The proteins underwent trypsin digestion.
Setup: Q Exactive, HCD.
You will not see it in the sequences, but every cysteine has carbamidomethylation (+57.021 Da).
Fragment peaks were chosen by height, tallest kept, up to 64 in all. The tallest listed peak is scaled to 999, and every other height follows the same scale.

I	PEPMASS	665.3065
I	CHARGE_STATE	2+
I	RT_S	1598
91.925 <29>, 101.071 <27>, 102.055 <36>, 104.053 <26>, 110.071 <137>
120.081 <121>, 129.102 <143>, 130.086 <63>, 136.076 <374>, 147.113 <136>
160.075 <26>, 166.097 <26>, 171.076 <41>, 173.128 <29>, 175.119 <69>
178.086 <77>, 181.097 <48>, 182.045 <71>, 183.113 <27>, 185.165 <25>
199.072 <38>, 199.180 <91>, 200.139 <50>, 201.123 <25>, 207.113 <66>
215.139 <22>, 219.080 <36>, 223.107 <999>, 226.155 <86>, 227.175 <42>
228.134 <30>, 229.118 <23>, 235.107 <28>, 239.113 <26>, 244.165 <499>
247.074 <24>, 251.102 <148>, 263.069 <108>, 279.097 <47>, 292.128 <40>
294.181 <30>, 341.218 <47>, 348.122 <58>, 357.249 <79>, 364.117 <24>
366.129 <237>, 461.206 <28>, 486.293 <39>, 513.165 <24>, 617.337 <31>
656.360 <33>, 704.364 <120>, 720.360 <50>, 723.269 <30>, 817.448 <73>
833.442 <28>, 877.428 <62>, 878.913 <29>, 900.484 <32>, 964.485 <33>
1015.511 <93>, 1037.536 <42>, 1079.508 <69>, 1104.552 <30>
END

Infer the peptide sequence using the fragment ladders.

The uncharged mass of the precursor at m/z 665.3065 (2+) is 1328.598 Da.

y series, read from the C-terminus, starting from water plus a proton (19.018):
y1 147.113: +128.095 = K
y2 244.165: +97.052 = P
y3 357.249: +113.084 = L/I
y4 486.293: +129.044 = E
y5 617.337: +131.044 = M
y6 704.364: +87.027 = S
y7 817.448: +113.084 = L/I
y8 964.485: +147.037 = M(+15.99)
y9 1079.508: +115.023 = D
From the last y ion up to MH+: 250.10 = tentatively S + Y, order unknown

From the N-terminus, the b series, with one proton (1.007) as its origin:
b2 251.102: +250.095 = tentatively S + Y, order unknown
b3 366.129: +115.027 = D
b4 513.165: +147.036 = M(+15.99)

From these steps alone: {250.095}DM(+15.99)LSMELPK. I and L are not distinguished.

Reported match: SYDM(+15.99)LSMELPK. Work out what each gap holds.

The gap of 250.095 is SY, calculated 250.095.
The peptide's calculated mass is 1328.599 Da.

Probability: 99%
Interpreted peaks:
102.055,Imm-E
104.053,Imm-M
129.102,y1-H2O
130.086,y1-NH3
136.076,Imm-Y
147.113,y1
173.128,internal-LS-CO
183.113,internal-LS-H2O
201.123,internal-LS
219.080,internal-SM
223.107,a2
226.155,y2-H2O
244.165,y2
251.102,b2
263.069,internal-DM(+15.99)
279.097,internal-YD
348.122,b3-H2O
357.249,y3
366.129,b3
461.206,internal-LSME
486.293,y4
513.165,b4
617.337,y5
704.364,y6
817.448,y7
900.484,y8-CH4SO
964.485,y8
1015.511,y9-CH4SO
1079.508,y9